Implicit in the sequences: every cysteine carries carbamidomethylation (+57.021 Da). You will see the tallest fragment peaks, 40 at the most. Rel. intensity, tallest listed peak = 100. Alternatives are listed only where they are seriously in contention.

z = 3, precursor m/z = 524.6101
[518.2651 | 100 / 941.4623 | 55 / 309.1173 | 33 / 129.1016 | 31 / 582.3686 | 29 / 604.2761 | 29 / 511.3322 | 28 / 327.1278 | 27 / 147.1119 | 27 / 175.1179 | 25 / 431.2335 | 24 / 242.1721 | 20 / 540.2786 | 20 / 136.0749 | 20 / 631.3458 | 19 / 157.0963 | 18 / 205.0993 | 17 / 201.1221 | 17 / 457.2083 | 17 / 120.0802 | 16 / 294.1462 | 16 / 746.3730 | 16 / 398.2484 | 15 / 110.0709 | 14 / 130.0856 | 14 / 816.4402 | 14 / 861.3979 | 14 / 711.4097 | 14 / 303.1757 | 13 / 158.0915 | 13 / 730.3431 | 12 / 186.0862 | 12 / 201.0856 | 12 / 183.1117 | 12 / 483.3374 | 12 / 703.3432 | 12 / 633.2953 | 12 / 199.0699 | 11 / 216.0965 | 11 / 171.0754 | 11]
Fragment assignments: 175.1179 -> y1+, 303.1757 -> y2+, 431.2335 -> y3+, 518.2651 -> y4+, 631.3458 -> y5+, 746.3730 -> y6+, 861.3979 -> y7+, 398.2484 -> b3+, 511.3322 -> b4+, 582.3686 -> b5+, 711.4097 -> b6+, 941.4623 -> b8+, 158.0915 -> y1-NH3+, 483.3374 -> a4+, 183.1117 -> int. LS-H2O, 201.0856 -> int. AE, 201.1221 -> int. LS, 216.0965 -> int. SQ
Call: LRQIAEDDLSQQR (confidence 99%)
Mods: none
Theoretical neutral mass: 1570.8063 Da
Precursor mass error: +1.4 ppm
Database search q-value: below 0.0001
Taxon: Sparus aurata
Precursor neutral mass: 1570.808 Da
Order not fixed by the main ion series: L1-Q3

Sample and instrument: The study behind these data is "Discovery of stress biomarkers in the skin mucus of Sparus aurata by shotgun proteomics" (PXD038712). The sample was sourced from Sparus aurata. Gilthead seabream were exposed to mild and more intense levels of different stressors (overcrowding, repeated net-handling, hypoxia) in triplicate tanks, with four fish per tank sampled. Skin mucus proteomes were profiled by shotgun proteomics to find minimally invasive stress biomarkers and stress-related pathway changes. Enzyme used for proteolysis: trypsin. Measurements were performed with Q Exactive as the instrument.